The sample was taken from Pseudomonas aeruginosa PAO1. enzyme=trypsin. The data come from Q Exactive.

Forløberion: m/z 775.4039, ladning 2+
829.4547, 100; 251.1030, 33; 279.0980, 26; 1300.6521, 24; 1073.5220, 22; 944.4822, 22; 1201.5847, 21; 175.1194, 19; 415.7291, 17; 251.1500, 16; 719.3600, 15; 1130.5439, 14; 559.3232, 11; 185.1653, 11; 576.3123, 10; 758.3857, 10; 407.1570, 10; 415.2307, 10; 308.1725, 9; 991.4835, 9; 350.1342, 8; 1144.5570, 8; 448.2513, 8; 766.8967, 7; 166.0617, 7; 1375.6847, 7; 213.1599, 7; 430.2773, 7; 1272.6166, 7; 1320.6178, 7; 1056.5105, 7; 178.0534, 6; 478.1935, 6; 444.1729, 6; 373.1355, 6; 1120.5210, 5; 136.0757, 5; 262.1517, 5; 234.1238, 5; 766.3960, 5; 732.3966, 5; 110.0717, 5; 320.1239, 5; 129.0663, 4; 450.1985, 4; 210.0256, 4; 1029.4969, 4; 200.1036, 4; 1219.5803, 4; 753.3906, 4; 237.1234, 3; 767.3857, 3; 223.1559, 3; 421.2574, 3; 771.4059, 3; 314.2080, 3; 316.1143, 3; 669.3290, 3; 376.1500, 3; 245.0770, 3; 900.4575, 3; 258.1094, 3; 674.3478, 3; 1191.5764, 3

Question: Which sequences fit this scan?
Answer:
1) VITYGADRDEALAR (confidence 0.99)

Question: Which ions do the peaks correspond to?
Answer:
m/z 1073.5220: y10
m/z 175.1194: y1
m/z 415.7291: y7++
m/z 559.3232: y5
m/z 185.1653: a2
m/z 991.4835: b9
m/z 766.8967: p-NH3++
m/z 1375.6847: b13
m/z 213.1599: b2
m/z 430.2773: y4
m/z 1320.6178: y12-NH3
m/z 1056.5105: y10-NH3
m/z 1120.5210: b10
m/z 136.0757: imm. Y
m/z 766.3960: p-H2O++
m/z 1219.5803: y11-NH3
m/z 314.2080: b3
m/z 316.1143: DEA internal
m/z 669.3290: y12++
m/z 674.3478: y6
m/z 1191.5764: b11
Another precursor seems to contribute: DYAGAEDPGVQSVSR/2 at m/z 775.86, with y2 262.1517, b2 279.0980, b3 350.1342, b4 407.1570, y4 448.2513, b5 478.1935, y5 576.3123, y7 732.3966, y8 829.4547, y9 944.4822, y11 1144.5570, y12 1201.5847, y13 1272.6166